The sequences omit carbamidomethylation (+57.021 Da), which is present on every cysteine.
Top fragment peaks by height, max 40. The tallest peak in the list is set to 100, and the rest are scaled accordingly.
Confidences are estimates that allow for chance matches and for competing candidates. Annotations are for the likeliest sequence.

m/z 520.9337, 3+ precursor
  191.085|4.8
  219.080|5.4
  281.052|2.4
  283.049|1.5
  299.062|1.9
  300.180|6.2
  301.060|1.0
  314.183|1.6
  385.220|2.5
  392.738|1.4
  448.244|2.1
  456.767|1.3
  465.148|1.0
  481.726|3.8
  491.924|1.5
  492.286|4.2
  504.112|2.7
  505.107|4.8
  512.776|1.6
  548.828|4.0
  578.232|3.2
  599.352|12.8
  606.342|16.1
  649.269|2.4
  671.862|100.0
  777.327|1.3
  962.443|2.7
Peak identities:
m/z 599.35: y(5)
m/z 300.18: y(5)(2+)
m/z 392.74: y(7)(2+) +GK
m/z 456.77: y(8)(2+) +Q
m/z 492.29: y(9)(2+) +A
m/z 548.83: y(10)(2+) +L
m/z 606.34: y(11)(2+) +D
m/z 671.86: y(12)(2+) +M
m/z 448.24: y(12)(3+)
m/z 491.92: y(13)(3+) +M
m/z 219.08: b(2) +SM
m/z 465.15: b(4) +MD
m/z 578.23: b(5) +L
m/z 649.27: b(6) +A
m/z 777.33: b(7) +Q
m/z 962.44: b(9) +GK
m/z 481.73: b(9)(2+)
m/z 385.22: y(3)-18
m/z 191.09: a(2)
m/z 314.18: QGK internal
Plausible peptides: {"SMMDLAQGKPVLDR": "99%"}
Elemental formula: C65H113N19O21S2; Explained intensity: 92%; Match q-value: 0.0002; Taxon: Staphylococcus aureus; Precursor neutral mass: 1559.779 Da; Residues whose order the peaks leave open: G8-K9, P10-R14

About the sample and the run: The sample was sourced from Staphylococcus aureus. Activity-based protein profiling was used to find active retaining glycosidases in methicillin-resistant Staphylococcus aureus as possible drug targets. Live USA300 JE2 cells were labelled with a cocktail of three biotinylated glycosidase probes or with DMSO vehicle, in three biological replicates, and the probe-bound proteins were enriched on streptavidin and identified by LC-MS/MS. Candidate enzymes were then tested by CRISPRi silencing for growth, biofilm formation and virulence. Recorded for this sample: strain: USA300 JE2; material: cells; medium: tryptic soy agar with 100 mM MgCl2; time: 24 h growth; extract: streptavidin enrichment of probe-labelled proteins. Digestion was done with trypsin. Acquisition: CID on LTQ Orbitrap.